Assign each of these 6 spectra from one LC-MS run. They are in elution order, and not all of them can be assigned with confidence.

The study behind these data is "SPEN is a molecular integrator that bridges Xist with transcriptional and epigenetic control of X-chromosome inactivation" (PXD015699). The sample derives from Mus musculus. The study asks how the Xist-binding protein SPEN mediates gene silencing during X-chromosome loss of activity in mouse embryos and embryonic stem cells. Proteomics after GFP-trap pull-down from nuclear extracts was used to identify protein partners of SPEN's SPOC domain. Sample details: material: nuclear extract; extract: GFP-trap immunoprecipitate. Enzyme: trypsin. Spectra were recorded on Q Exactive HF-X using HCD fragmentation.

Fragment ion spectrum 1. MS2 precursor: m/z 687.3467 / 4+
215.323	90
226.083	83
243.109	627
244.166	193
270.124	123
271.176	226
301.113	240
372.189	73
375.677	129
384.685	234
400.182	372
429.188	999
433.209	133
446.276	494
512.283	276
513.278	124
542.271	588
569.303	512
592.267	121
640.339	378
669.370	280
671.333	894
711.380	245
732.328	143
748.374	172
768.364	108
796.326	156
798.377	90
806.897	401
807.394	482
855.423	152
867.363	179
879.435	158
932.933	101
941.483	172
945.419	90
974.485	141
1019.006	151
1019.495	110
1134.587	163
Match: QRQEEPPPGPQRPDPPASAAAGPGNPK
Confidence: good, 90%
Calculated mass: 2745.3583 Da | Protein match: Telomerase RNA component interacting RNase (Trir, Q9D735) | Protein's organism: Mus musculus
Fragment ions:
- 244.166: y2
- 375.677: b6-H2O^2+
- 384.685: b6^2+
- 433.209: b7^2+
- 512.283: y5
- 542.271: b4
- 569.303: y6
- 640.339: y7
- 711.380: y8
- 768.364: b6
- 798.377: b14-NH3^2+
- 806.897: b14^2+
- 807.394: b14^2+ iso1
- 855.423: b15^2+
- 941.483: y20^2+
- 1019.495: b9
- 1134.587: y13

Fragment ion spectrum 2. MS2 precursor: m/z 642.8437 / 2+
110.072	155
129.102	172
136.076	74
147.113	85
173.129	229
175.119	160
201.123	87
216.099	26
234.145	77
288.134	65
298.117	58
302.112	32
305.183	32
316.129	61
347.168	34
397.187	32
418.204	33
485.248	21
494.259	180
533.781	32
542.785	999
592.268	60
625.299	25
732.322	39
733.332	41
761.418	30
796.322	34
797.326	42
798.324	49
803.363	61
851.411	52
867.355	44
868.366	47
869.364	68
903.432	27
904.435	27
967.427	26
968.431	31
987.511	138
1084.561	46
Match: ISPPETQNLASK
Confidence: firm, 99%
Calculated mass: 1283.6721 Da | Protein match: MAX gene-associated protein (Mga, A2AWL7) | Protein's organism: Mus musculus
Fragment ions:
- 129.102: y1-H2O
- 147.113: y1
- 173.129: a2
- 201.123: b2
- 234.145: y2
- 305.183: y3
- 494.259: y9^2+
- 533.781: y10-H2O^2+
- 542.785: y10^2+
- 761.418: y7
- 987.511: y9
- 1084.561: y10

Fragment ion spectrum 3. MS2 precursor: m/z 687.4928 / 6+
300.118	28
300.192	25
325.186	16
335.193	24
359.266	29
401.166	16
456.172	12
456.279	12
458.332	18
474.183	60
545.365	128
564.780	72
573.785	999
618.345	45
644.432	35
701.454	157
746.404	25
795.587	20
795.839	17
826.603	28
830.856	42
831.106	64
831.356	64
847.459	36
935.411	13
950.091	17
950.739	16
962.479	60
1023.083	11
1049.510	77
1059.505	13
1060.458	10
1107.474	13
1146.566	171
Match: AAIESGHDDHESHIKQNAHVDDDSHTPSSSDVGVSVIVK
Confidence: tentative, 60%
Fragment ions:
- 359.266: y3
- 458.332: y4
- 545.365: y5
- 644.432: y6
- 701.454: y7
- 1107.474: b31^3+
Likely interfering peptide: DIPSDTQSPVSTK (2+, m/z 687.84): y3 335.193, y6 618.345, y7 746.404, y9 962.479, y10 1049.510, y11 1146.566

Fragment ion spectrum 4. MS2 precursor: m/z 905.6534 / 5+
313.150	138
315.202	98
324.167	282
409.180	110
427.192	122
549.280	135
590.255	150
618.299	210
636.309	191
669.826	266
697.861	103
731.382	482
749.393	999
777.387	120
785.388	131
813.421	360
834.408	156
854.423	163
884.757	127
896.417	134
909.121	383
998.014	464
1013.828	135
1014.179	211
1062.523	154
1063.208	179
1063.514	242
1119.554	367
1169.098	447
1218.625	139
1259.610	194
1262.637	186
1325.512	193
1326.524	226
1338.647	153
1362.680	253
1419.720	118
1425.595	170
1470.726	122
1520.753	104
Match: HSVPQSLPQSNYFTTLSNSVVNEPPRSYPSKEVSNIYTEK
Confidence: good, 90%
Calculated mass: 4523.2245 Da | Protein match: Probable JmjC domain-containing histone demethylation protein 2C (Jmjd1c, Q69ZK6) | Protein's organism: Mus musculus
Fragment ions:
- 313.150: int PQS
- 324.167: b3
- 427.192: int PQSN
- 549.280: b5
- 590.255: int PQSNY
- 618.299: b6-H2O
- 636.309: b6
- 669.826: b12^2+
- 697.861: y12^2+
- 731.382: b7-H2O
- 749.393: b7
- 854.423: y7
- 998.014: y17^2+
- 1062.523: y18^2+
- 1119.554: y19^2+
- 1169.098: y20^2+
- 1218.625: y21^2+
- 1338.647: b12
- 1362.680: b25^2+

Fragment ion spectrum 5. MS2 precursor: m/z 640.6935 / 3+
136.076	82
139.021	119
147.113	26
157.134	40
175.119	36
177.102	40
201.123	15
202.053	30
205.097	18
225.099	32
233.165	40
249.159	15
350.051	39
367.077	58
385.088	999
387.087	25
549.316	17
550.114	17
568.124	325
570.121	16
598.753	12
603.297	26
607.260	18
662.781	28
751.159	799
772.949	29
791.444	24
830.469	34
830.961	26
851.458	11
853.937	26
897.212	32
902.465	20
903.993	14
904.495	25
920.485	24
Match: LFDIRNLKEELQVFR
Confidence: good, 90%
Calculated mass: 1919.0629 Da | Protein match: pre-mRNA 3' end processing protein WDR33 (Wdr33, Q8K4P0) | Protein's organism: Mus musculus
Fragment ions:
- 175.119: y1
- 233.165: a2
- 549.316: y4
- 772.949: y12^2+
- 791.444: y6
- 830.469: y13^2+
- 902.465: y7-H2O
- 903.993: y14^2+
- 904.495: y14^2+ iso1
- 920.485: y7

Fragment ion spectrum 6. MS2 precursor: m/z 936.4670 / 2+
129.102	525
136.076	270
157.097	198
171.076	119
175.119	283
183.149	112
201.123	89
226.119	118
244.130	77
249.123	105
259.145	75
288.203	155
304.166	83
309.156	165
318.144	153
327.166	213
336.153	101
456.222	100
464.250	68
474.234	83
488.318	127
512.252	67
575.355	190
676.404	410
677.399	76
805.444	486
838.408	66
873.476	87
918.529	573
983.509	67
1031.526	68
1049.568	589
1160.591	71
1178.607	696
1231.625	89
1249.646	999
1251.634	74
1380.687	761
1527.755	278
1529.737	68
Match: GVSTFMAEM[Oxidation]LETASILR
Confidence: firm, 99%
Calculated mass: 1870.9169 Da | Protein match: DNA mismatch repair protein Msh2 (Msh2, P43247) | Protein's organism: Mus musculus
Fragment ions:
- 129.102: a2
- 157.097: b2
- 175.119: y1
- 201.123: int SI
- 226.119: b3-H2O
- 244.130: b3
- 249.123: int TF
- 288.203: y2
- 318.144: int STF-H2O
- 327.166: b4-H2O
- 336.153: int STF
- 474.234: b5-H2O
- 488.318: y4
- 1049.568: y9
- 1160.591: y10-H2O
- 1178.607: y10
- 1231.625: y11-H2O
- 1249.646: y11
- 1380.687: y12
- 1527.755: y13